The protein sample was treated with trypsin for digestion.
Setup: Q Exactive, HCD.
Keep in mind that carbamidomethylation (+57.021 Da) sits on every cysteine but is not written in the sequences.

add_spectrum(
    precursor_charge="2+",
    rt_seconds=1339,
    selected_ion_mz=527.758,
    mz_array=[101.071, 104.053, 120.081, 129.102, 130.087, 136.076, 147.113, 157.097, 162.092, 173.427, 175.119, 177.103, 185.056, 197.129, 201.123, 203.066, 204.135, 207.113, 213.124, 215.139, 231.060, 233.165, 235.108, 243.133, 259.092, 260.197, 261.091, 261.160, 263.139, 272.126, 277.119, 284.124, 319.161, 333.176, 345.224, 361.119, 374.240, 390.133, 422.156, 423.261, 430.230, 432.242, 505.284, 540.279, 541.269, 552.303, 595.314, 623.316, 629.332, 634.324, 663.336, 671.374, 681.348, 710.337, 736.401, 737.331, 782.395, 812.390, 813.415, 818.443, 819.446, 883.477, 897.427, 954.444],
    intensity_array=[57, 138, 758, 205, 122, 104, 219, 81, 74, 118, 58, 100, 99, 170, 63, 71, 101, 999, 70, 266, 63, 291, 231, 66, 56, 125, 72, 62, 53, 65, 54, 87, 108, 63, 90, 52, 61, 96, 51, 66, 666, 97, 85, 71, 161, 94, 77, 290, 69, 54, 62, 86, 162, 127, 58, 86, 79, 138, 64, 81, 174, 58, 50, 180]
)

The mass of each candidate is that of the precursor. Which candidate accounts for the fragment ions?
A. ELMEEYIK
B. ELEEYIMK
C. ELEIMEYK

Result: A, ELMEEYIK.

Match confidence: probable
What each peak is: 104.053 -> imm(M) | 129.102 -> y1-H2O | 130.087 -> y1-NH3 | 136.076 -> imm(Y) | 147.113 -> y1 | 215.139 -> a2 | 243.133 -> b2 | 260.197 -> y2 | 423.261 -> y3 | 552.303 -> y4 | 663.336 -> y5-H2O | 681.348 -> y5 | 812.390 -> y6